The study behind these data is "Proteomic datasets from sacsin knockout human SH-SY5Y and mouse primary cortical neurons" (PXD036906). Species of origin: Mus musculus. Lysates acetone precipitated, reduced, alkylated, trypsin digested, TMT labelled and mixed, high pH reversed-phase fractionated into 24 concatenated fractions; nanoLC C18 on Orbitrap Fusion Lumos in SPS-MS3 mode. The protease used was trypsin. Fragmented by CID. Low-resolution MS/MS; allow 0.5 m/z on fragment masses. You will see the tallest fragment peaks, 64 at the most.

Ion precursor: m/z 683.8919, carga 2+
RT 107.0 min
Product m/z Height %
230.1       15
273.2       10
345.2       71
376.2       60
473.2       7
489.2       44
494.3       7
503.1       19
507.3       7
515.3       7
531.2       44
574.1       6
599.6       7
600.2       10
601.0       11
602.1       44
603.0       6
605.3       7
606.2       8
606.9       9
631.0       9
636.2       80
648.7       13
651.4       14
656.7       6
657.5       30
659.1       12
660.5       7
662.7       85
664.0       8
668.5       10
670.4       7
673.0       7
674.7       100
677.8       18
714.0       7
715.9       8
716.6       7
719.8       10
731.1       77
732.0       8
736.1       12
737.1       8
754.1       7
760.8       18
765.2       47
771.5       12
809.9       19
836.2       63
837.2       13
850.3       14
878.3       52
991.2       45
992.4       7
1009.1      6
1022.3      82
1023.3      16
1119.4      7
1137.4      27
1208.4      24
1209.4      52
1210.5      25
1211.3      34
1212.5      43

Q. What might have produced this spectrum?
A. (tmt)-DWAEFLK(tmt)
P(correct): 99%
Alternatives: none in contention

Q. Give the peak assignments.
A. 345.2 = b(1)+, 376.2 = y(1)+, 489.2 = y(2)+, 503.1 = a(2)+, 531.2 = b(2)+, 574.1 = a(3)+, 602.1 = b(3)+, 603.0 = b(3)+ M+1, 636.2 = y(3)+, 674.7 = prec-H2O++, 731.1 = b(4)+, 732.0 = b(4)+ M+1, 765.2 = y(4)+, 836.2 = y(5)+, 837.2 = y(5)+ M+1, 850.3 = a(5)+, 878.3 = b(5)+, 991.2 = b(6)+, 992.4 = b(6)+ M+1, 1022.3 = y(6)+, 1023.3 = y(6)+ M+1

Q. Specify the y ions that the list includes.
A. y1, y2, y3, y4, y5 and y6.